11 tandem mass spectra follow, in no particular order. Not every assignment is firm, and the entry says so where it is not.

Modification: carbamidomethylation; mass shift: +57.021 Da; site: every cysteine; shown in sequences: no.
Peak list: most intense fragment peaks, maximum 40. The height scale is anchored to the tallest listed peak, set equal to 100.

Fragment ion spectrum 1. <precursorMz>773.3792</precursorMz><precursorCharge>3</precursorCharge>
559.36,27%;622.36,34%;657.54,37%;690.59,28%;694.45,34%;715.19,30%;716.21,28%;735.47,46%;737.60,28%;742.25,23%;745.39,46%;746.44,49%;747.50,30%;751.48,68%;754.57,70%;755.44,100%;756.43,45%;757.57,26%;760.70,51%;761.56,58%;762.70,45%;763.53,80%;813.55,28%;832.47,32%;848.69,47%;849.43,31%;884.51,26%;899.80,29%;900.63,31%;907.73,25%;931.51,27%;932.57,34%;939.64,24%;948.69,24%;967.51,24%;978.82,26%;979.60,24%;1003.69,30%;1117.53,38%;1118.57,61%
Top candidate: YGVLGVEM[+15.9949]EAAGIYGVAAEFGAK (toss-up, 60%) / none of these (toss-up, 40%)
Peak identities: b14++ (735.47) | y6 (622.36) | y9 (849.43) | b16++ (813.55) | b18++ (884.51)

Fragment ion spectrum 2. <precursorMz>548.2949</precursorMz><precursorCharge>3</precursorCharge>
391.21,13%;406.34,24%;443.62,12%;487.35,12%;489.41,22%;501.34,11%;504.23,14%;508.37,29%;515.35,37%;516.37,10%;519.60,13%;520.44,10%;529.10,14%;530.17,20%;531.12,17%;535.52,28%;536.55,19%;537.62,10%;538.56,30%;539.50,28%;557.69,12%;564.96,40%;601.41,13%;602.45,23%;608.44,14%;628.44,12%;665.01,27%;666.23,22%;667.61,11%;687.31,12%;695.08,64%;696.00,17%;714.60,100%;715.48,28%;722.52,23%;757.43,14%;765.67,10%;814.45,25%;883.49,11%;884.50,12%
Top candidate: HLSGGLTYGEIPASIK (very likely, 90%)
Peak identities: b11++ (564.96) | y5 (515.35) | b10++ (508.37) | y8 (814.45) | y9++ (489.41) | y7 (757.43) | b9++ (443.62) | y6 (628.44) | y5 isotope (516.37)

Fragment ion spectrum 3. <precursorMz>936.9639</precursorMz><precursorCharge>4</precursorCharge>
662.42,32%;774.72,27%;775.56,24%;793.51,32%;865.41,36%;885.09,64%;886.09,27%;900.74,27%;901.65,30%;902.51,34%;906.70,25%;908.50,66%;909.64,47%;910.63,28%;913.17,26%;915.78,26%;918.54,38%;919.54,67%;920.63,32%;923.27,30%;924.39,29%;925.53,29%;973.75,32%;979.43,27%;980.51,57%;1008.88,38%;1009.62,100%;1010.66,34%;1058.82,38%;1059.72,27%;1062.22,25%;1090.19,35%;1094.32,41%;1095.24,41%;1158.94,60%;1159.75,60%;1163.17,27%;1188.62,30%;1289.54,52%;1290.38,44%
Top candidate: TVASCALLQAATQLGYQTVGYKPVASGSEMTTDGLR (toss-up, 60%) / none of these (toss-up, 40%)
Peak identities: y9 (1009.62) | y33+++ or y22++ (1158.94) | y9 isotope (1010.66) | y6 (662.42) | y7 (793.51) | b22++ (1163.17)

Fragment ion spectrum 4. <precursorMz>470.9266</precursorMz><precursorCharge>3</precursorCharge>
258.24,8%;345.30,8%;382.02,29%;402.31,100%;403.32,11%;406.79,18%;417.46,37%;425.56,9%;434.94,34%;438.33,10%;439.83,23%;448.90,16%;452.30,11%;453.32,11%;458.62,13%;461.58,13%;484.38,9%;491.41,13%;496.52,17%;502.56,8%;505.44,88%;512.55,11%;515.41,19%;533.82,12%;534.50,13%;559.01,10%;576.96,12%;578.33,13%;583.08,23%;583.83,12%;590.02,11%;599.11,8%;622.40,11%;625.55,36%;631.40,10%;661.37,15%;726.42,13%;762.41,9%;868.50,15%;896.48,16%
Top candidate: KYNIETFLGAVR (very likely, 90%)
Peak identities: y4 (402.31) | b8++ (505.44) | b7-H2O++ (439.83) | y5 (515.41) | b8-H2O++ (496.52) | b7 (896.48) | b7++ (448.90) | b9++ (533.82) | y4 isotope (403.32) | b5-NH3 (631.40) | y5++ (258.24) | y3 (345.30)

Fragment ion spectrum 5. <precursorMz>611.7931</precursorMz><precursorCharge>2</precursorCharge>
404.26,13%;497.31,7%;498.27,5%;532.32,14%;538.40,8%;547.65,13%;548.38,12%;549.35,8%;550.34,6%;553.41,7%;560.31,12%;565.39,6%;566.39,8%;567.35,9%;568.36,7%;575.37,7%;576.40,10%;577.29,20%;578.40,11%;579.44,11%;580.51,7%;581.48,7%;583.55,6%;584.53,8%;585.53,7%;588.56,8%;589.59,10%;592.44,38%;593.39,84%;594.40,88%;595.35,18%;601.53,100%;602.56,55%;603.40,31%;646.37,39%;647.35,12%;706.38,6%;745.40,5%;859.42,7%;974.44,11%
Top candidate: FTDNVNQTQR (near certain, 99%)
Peak identities: y5 (646.37) | b5 (577.29) | y4 (532.32) | y3 (404.26) | y5 isotope (647.35) | b5-NH3 (560.31) | y8 (974.44) | y9++ (538.40) | y7 (859.42) | y6 (745.40)

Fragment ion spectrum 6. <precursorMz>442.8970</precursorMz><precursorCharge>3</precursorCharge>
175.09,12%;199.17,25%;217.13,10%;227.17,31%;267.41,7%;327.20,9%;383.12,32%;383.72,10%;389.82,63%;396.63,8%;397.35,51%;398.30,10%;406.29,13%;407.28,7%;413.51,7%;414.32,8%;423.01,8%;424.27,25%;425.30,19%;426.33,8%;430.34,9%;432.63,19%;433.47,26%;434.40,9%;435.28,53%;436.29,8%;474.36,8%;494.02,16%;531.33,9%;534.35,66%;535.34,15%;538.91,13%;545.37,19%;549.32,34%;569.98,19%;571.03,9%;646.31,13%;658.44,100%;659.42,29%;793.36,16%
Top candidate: YSIGQPFVYPR (near certain, 99%)
Peak identities: y4 (534.35) | y6++ (389.82) | y3 (435.28) | b7++ (397.35) | b5 (549.32) | b7 (793.36) | y4 isotope (535.34) | y9++ (538.91) | b6 (646.31) | y1 (175.09) | y3 isotope (436.29)

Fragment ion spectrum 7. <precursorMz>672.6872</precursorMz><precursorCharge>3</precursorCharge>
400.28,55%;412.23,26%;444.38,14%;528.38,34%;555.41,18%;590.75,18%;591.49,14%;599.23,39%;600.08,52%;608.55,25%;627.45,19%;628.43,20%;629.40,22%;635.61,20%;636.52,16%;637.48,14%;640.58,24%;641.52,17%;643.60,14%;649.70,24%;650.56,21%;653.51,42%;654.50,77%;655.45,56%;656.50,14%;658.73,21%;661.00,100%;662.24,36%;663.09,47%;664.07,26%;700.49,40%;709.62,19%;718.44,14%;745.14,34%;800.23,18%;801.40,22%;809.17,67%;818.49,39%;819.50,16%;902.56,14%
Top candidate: TPVHNVVAPAQTTTAQPQR (very likely, 90%)
Peak identities: b16++ (809.17) | y3 (400.28) | y11++ (600.08) | y6 (700.49) | y5 (599.23) | b8 (818.49) | b15++ (745.14) | y4 (528.38) | b12++ (608.55) | y7 (801.40) | y12++ (635.61) | b14++ (709.62) | b8 isotope (819.50) | y8 (902.56)

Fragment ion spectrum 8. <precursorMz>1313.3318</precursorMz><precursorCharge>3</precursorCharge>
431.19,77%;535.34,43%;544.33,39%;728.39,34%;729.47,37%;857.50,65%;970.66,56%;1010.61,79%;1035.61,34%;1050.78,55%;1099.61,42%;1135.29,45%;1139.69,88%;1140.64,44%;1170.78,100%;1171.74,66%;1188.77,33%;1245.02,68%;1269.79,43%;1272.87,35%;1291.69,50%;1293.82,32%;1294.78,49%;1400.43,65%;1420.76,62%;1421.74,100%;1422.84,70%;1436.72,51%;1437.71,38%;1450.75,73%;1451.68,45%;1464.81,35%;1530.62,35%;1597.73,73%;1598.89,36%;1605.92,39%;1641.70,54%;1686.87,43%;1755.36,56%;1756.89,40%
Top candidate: ISGVLGLLEQEPDVFLQSGAQADDGEVAEIEALIQQR (very likely, 90%)
Peak identities: y10 (1170.78) | b11 (1139.69) | b10 (1010.61) | y3 (431.19) | b14 (1450.75) | b15 (1597.73) | y23++ (1245.02) | y10 isotope (1171.74) | y7 (857.50) | y26++ (1400.43) | y8 (970.66) | y20++ (1050.78) | b32++ (1641.70) | b14 isotope (1451.68) | b11 isotope (1140.64) | y11 (1269.79) | y9 (1099.61) | y16 (1756.89) | y4 (544.33) | b31++ (1605.92) | b15 isotope (1598.89) | y27++ (1464.81) | y6 (728.39)

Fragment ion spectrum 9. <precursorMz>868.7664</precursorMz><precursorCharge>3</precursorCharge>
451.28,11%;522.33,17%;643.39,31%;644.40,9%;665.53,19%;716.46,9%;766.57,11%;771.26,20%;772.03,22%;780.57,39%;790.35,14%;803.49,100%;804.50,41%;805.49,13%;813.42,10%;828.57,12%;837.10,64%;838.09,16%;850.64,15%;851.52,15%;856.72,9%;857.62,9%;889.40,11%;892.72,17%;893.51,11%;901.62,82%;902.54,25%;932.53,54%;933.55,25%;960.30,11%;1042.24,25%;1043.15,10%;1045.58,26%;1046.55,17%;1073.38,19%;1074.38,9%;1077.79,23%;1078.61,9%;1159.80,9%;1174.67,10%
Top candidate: HQIPTAEYQNFTEIEPALAYLR (very likely, 90%)
Peak identities: y7 (803.49) | b15++ (901.62) | b14++ (837.10) | y8 (932.53) | y7 isotope (804.50) | b13++ (780.57) | y9 (1045.58) | y8 isotope (933.55) | b18++ (1042.24) | b19++ (1077.79) | b11++ (665.53) | y9 isotope (1046.55) | y4 (522.33) | y3 (451.28) | y10 (1174.67)

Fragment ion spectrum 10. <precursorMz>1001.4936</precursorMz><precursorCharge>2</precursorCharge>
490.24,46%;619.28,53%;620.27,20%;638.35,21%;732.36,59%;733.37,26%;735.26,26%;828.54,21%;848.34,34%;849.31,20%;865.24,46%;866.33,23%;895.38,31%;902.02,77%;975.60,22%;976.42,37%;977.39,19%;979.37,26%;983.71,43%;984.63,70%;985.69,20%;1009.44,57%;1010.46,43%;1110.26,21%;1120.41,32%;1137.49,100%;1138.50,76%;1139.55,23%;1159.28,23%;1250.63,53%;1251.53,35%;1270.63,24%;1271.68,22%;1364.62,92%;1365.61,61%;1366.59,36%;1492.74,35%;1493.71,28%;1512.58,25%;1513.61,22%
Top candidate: AQFYQNLQNYLETELK (near certain, 99%)
Peak identities: y9 (1137.49) | y11 (1364.62) | y14++ (902.02) | y9 isotope (1138.50) | y11 isotope (1365.61) | y6 (732.36) | y8 (1009.44) | y10 (1250.63) | y5 (619.28) | b7 (865.24) | y4 (490.24) | y8 isotope (1010.46) | b8-NH3 (976.42) | y12 (1492.74) | y10 isotope (1251.53) | b7-NH3 (848.34) | y7 (895.38) | y12 isotope (1493.71) | y6 isotope (733.37) | b6-NH3 (735.26) | b12 (1512.58) | b10 (1270.63) | b7 isotope (866.33) | b10 isotope (1271.68) | b12 isotope (1513.61) | y13++ (828.54) | b5 (638.35) | b7-NH3 isotope (849.31) | b8-NH3 isotope (977.39)

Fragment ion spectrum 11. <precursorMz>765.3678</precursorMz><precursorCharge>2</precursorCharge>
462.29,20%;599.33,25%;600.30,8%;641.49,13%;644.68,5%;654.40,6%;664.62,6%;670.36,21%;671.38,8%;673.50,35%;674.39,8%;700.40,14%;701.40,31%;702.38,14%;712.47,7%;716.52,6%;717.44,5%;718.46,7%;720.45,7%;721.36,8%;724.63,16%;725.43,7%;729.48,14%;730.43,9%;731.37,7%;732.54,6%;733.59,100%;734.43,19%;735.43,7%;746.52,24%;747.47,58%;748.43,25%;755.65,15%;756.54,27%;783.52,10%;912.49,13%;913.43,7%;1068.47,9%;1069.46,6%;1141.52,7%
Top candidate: ALGM[+15.9949]NDELAHSSIR (near certain, 99%)
Peak identities: b7 (747.47) | y12++ (673.50) | prec-H2O++ (756.54) | y5 (599.33) | b7 isotope (748.43) | y6 (670.36) | y4 (462.29) | y8 (912.49) | y7 (783.52) | b10 (1068.47) | y6 isotope (671.38) | y10 (1141.52) | b10 isotope (1069.46)

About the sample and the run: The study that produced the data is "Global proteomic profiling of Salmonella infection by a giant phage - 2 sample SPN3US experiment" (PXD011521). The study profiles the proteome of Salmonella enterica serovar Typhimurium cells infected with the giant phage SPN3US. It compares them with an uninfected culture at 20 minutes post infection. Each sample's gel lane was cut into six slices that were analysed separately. Protein cleavage by trypsin. MS/MS acquired on LTQ Orbitrap Velos. Fragments were measured at unit resolution, so match them within 0.5 m/z.